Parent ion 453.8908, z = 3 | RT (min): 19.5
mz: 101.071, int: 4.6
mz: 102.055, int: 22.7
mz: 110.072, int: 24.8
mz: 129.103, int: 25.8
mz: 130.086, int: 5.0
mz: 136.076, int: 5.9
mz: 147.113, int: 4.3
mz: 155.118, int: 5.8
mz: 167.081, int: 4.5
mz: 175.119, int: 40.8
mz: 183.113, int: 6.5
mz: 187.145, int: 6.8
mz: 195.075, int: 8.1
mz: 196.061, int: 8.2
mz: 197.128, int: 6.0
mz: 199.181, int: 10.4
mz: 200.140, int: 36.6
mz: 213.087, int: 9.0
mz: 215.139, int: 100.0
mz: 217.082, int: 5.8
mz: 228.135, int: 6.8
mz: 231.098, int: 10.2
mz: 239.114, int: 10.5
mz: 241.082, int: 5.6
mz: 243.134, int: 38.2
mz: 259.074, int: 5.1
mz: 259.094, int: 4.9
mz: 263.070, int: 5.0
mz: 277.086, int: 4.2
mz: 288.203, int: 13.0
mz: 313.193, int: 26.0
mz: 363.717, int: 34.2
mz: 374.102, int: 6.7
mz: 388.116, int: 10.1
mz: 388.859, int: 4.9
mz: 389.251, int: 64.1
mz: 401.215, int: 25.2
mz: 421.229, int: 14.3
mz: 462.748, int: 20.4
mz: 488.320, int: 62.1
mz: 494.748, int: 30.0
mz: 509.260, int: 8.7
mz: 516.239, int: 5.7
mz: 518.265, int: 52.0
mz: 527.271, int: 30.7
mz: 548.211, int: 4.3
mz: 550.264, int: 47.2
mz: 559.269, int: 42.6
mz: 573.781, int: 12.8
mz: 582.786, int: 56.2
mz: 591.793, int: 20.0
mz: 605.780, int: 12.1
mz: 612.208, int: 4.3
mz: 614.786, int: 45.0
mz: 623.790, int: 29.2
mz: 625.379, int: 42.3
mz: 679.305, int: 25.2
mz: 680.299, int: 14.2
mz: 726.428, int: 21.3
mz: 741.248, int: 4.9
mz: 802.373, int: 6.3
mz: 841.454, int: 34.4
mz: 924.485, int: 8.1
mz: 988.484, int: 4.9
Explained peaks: 175.119 = y1, 288.203 = y2, 389.251 = y3, 488.320 = y4, 625.379 = y5, 313.193 = y5(2+), 726.428 = y6, 363.717 = y6(2+), 841.454 = y7, 421.229 = y7(2+), 988.484 = y8, 494.748 = y8(2+), 559.269 = y9(2+), 623.790 = y10(2+), 243.134 = b2, 924.485 = y8-CH4SO, 462.748 = y8-CH4SO(2+), 527.271 = y9-CH4SO(2+), 550.264 = y9-H2O(2+), 591.793 = y10-CH4SO(2+), 614.786 = y10-H2O(2+), 215.139 = a2, 217.082 = int. DT, 231.098 = int. EE-CO, 239.114 = int. TH, 241.082 = int. EE-H2O, 259.074 = int. EM(+15.99)-H2O, 259.094 = int. EE, 263.070 = int. M(+15.99)D, 277.086 = int. EM(+15.99), 102.055 = imm E, 110.072 = imm H
Call: LEEM(+15.99)DTHVTLR (confidence 0.99)
Modifications: oxidation on M4 | Monoisotopic mass: 1358.6500 Da | Share of listed intensity explained: 68% | Bond coverage: 10 of 10 | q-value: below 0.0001 | Organism: Photorhabdus laumondii

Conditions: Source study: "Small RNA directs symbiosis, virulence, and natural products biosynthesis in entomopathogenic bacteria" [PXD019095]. The analysed material came from Photorhabdus laumondii. Digestion protease: trypsin. For these measurements the instrument was Q Exactive.